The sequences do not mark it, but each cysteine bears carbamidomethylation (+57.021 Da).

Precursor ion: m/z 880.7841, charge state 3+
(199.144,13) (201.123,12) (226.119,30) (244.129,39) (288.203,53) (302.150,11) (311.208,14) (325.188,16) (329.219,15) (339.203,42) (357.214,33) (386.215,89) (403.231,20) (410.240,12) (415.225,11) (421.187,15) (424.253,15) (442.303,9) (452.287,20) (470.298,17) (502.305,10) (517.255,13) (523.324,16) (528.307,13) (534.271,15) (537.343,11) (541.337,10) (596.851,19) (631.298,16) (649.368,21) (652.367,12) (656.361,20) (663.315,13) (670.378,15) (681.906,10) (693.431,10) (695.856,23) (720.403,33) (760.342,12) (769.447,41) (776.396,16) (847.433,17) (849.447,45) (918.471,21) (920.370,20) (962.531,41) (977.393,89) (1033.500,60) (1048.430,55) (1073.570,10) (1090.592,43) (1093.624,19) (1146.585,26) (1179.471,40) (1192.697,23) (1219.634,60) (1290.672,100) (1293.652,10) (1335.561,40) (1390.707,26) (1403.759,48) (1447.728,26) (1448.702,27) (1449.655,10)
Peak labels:
* 386.215 = y4
* 517.255 = y5 +M
* 631.298 = y6 +N
* 760.342 = y7 +E
* 920.370 = y8 +C
* 977.393 = y9 +G
* 1048.430 = y10 +A
* 1179.471 = y11 +M
* 1335.561 = y13 +GV
* 199.144 = b2 +VV
* 528.307 = b5 +SEL
* 656.361 = b6 +Q
* 769.447 = b7 +L
* 1093.624 = b10 +PLN
* 1192.697 = b11 +V
* 302.150 = int(VMA)
* 325.188 = int(PLN)
* 339.203 = int(QLP)
* 424.253 = int(PLNV)
* 452.287 = int(LQLP)
* 537.343 = int(PLNVI)
Rank 1: VVSELQLPLNVIGVMAGCENMPGGR
Estimated confidence: 99%
Mods: only the fixed ones
Elemental formula: C112H190N32O35S3
Theoretical neutral mass: 2639.3233 Da
Mass error: +2.7 ppm
Explained intensity: 37%
Cleavages seen: 15 of 24
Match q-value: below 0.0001
Protein match: Probable cytosol aminopeptidase (pepA, Q7MZ27)
Protein positions: 306-330
Taxon: Photorhabdus laumondii
Observed mass: 2639.330 Da
Order taken from the database: S3-L5, P8-N10, G13-V14, P22-R25
Probable co-eluting peptide: AATILAEQLEAFVDLR (2+, m/z 880.48): b3 244.129, y2 288.203, b4 357.214, y3 403.231, b5 470.298, y4 502.305, b6 541.337, y5 649.368, b7 670.378, y6 720.403, y7 849.447, y8 962.531, y9 1090.592, y10 1219.634, y11 1290.672, y12 1403.759

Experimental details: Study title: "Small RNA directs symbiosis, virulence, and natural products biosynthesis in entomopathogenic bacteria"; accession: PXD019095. The sample was obtained from Photorhabdus laumondii. Cleavage enzyme: trypsin. Instrument | Q Exactive.